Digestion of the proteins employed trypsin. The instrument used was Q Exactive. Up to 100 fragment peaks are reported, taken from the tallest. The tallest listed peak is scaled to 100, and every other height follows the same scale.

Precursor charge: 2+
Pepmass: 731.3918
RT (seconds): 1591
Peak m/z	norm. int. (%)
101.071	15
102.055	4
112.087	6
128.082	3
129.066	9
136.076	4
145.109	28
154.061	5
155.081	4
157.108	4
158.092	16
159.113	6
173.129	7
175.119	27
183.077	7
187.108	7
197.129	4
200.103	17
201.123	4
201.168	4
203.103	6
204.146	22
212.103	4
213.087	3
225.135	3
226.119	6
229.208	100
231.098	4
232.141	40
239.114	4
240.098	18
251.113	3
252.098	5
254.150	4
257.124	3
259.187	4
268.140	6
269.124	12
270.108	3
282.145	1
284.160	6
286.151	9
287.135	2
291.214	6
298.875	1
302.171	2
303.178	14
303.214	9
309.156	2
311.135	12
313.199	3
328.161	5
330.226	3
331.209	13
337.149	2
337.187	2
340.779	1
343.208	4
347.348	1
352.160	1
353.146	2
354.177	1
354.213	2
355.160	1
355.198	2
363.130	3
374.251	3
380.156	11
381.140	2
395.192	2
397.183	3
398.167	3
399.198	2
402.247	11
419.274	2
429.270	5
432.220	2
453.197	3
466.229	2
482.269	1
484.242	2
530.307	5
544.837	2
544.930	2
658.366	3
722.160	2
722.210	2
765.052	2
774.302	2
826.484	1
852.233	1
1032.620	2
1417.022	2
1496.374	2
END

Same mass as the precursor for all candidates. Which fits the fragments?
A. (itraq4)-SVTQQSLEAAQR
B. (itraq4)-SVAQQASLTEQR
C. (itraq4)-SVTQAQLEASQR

Result: B, (itraq4)-SVAQQASLTEQR. Matched b and y ions by option: 4 for A, 8 for B and 4 for C.

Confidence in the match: 99%
Ion assignments: 175.119: y1, 303.178: y2, 432.220: y3, 232.141: b1, 331.209: b2, 402.247: b3, 530.307: b4, 658.366: b5, 157.108: y1-H2O, 158.092: y1-NH3, 286.151: y2-NH3, 313.199: b2-H2O, 204.146: a1, 303.214: a2, 374.251: a3, 269.124: int. QAS-H2O, 284.160: int. SLT-H2O, 287.135: int. QAS, 302.171: int. SLT, 328.161: int. AQQ, 399.198: int. AQQA, 101.071: imm(Q), 102.055: imm(E), 112.087: imm(R-NH3), 145.109: cleaved tag